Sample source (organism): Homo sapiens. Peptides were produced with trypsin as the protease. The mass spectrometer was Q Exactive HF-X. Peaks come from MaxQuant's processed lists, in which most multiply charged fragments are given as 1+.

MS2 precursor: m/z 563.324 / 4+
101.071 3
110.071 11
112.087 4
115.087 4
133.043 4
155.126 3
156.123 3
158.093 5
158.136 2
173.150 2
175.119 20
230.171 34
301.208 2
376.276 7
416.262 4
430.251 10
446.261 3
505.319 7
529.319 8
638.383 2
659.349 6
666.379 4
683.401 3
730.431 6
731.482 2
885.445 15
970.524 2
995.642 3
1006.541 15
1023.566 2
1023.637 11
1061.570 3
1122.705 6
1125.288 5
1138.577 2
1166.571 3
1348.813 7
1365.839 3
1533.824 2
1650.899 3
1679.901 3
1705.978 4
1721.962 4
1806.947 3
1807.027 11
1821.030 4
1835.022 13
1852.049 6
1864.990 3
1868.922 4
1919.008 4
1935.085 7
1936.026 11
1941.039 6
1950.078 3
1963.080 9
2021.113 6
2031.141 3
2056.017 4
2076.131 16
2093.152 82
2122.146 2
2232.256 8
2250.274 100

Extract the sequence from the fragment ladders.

A precursor at m/z 563.324 with charge 4+ means a neutral mass of 2249.267 Da.

The y-ion series, read from the C-terminus, with a start of 19.018 (water plus a proton):
y1 175.119: +156.101 = R
y3 416.262: +241.143 = a gap (could be L/I + Q, in either order)
y5 659.349: +243.087 = a gap (could be D + Q, or E + N, or G + W, in either order)
y7 885.445: +226.096 = a gap (could be E + P, in either order)
y? 1721.962: +836.517 = a stretch of undetermined residues
y? 1821.030: +99.068 = V
y? 1950.078: +129.048 = E
MH+ exceeds the last y ion by 300.20, corresponding to A with the terminal +229.16

b series (read from the N-terminus; start 1.007, a proton):
b1 301.208: +300.201 = A with the terminal +229.16
b2 430.251: +129.043 = E
b3 529.319: +99.068 = V
b4 666.379: +137.060 = H
b5 1023.637: +357.258 = K(+229.16)
b6 1122.705: +99.068 = V
b8 1365.839: +243.134 = a gap (could be R + S, in either order)
b? 1705.978: +340.139 = a stretch of undetermined residues
b? 1835.022: +129.044 = E
b? 1963.080: +128.058 = Q
Mass difference, last b ion to MH+ minus H2O: 269.18 = a gap (could be L/I + R, in either order)

Across the two ladders, b 1705.978 to the complement of y 659.349: 114.05 = N
Across the two ladders, b 1963.080 to the complement of y 175.119: 113.08 = L/I

From these steps alone: [+229.1629]-AEVHK[+229.1629]V<gap 243.134><gap 226.096>NEQLR. Each L may be isoleucine.

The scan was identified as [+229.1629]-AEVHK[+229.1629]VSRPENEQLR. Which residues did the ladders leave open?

243.134 Da is SR, whose residues add up to 243.133.
226.096 Da is PE, whose residues add up to 226.095.
The whole peptide comes to 2249.265 Da, against 2249.267 measured.

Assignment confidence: 0.99
Ion assignments:
101.071	immonium Q
110.071	immonium H
112.087	immonium R-NH3
158.093	y(1)-NH3
175.119	y(1)
230.171	whole tag
301.208	b(1)
416.262	y(3)
430.251	b(2)
529.319	b(3)
638.383	a(4)
659.349	y(5)
666.379	b(4)
885.445	y(7)
995.642	a(5)
1023.637	b(5)
1122.705	b(6)
1348.813	b(8)-NH3
1365.839	b(8)
1705.978	b(11)
1721.962	y(12)
1807.027	a(12)
1821.030	y(13)
1835.022	b(12)
1935.085	a(13)
1950.078	y(14)
1963.080	b(13)
2250.274	prec